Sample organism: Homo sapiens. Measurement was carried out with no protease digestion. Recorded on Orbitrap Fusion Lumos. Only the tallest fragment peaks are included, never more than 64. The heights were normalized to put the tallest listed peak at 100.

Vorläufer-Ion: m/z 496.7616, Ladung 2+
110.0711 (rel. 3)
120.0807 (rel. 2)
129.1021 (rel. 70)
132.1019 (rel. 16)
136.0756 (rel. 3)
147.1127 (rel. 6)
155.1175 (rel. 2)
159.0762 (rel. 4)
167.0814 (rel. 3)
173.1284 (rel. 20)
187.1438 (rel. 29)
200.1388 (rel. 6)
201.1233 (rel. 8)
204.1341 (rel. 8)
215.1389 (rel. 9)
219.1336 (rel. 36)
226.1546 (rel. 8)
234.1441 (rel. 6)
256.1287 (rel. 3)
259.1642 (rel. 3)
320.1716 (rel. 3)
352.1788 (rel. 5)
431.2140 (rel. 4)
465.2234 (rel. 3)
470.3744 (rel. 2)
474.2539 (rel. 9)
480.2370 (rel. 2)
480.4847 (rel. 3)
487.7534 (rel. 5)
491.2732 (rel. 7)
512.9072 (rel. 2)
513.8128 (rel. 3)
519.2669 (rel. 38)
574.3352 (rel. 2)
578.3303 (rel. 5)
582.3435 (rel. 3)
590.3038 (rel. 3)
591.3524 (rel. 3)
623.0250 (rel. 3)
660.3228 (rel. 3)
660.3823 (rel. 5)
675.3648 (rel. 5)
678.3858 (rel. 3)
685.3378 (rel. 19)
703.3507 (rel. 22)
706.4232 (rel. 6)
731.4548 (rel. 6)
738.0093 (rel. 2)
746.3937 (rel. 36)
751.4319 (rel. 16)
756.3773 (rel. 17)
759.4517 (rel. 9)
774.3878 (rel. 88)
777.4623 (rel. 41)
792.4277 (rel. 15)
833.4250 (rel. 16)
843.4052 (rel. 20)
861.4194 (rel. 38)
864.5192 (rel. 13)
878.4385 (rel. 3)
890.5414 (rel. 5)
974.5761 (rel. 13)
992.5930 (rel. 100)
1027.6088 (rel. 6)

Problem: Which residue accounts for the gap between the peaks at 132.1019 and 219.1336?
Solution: Subtraction gives 87.0317, which matches the residue mass of serine (S) (87.0320).

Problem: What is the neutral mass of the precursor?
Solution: 991.509 Da, from (m/z − 1.00728) × 2.

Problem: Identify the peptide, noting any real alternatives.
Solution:
- YRAQPSASL: very high, 99%

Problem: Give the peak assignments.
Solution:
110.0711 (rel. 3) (n/a)
120.0807 (rel. 2) (n/a)
129.1021 (rel. 70) (n/a)
132.1019 (rel. 16) (y1)
136.0756 (rel. 3) (Y immonium)
147.1127 (rel. 6) (n/a)
155.1175 (rel. 2) (n/a)
159.0762 (rel. 4) (n/a)
167.0814 (rel. 3) (n/a)
173.1284 (rel. 20) (n/a)
187.1438 (rel. 29) (n/a)
200.1388 (rel. 6) (n/a)
201.1233 (rel. 8) (y2-18)
204.1341 (rel. 8) (n/a)
215.1389 (rel. 9) (n/a)
219.1336 (rel. 36) (y2)
226.1546 (rel. 8) (n/a)
234.1441 (rel. 6) (n/a)
256.1287 (rel. 3) (PSA internal)
259.1642 (rel. 3) (n/a)
320.1716 (rel. 3) (b2)
352.1788 (rel. 5) (b6^2)
431.2140 (rel. 4) (b8^2)
465.2234 (rel. 3) (n/a)
470.3744 (rel. 2) (n/a)
474.2539 (rel. 9) (y5)
480.2370 (rel. 2) (n/a)
480.4847 (rel. 3) (n/a)
487.7534 (rel. 5) (p-18^2)
491.2732 (rel. 7) (a4)
512.9072 (rel. 2) (n/a)
513.8128 (rel. 3) (n/a)
519.2669 (rel. 38) (b4)
574.3352 (rel. 2) (n/a)
578.3303 (rel. 5) (n/a)
582.3435 (rel. 3) (n/a)
590.3038 (rel. 3) (n/a)
591.3524 (rel. 3) (n/a)
623.0250 (rel. 3) (n/a)
660.3228 (rel. 3) (n/a)
660.3823 (rel. 5) (n/a)
675.3648 (rel. 5) (n/a)
678.3858 (rel. 3) (n/a)
685.3378 (rel. 19) (b6-18)
703.3507 (rel. 22) (b6)
706.4232 (rel. 6) (n/a)
731.4548 (rel. 6) (n/a)
738.0093 (rel. 2) (n/a)
746.3937 (rel. 36) (a7)
751.4319 (rel. 16) (n/a)
756.3773 (rel. 17) (b7-18)
759.4517 (rel. 9) (n/a)
774.3878 (rel. 88) (b7)
777.4623 (rel. 41) (n/a)
792.4277 (rel. 15) (n/a)
833.4250 (rel. 16) (a8)
843.4052 (rel. 20) (b8-18)
861.4194 (rel. 38) (b8)
864.5192 (rel. 13) (n/a)
878.4385 (rel. 3) (n/a)
890.5414 (rel. 5) (n/a)
974.5761 (rel. 13) (n/a)
992.5930 (rel. 100) (n/a)
1027.6088 (rel. 6) (n/a)

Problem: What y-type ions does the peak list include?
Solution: y1, y2 and y5.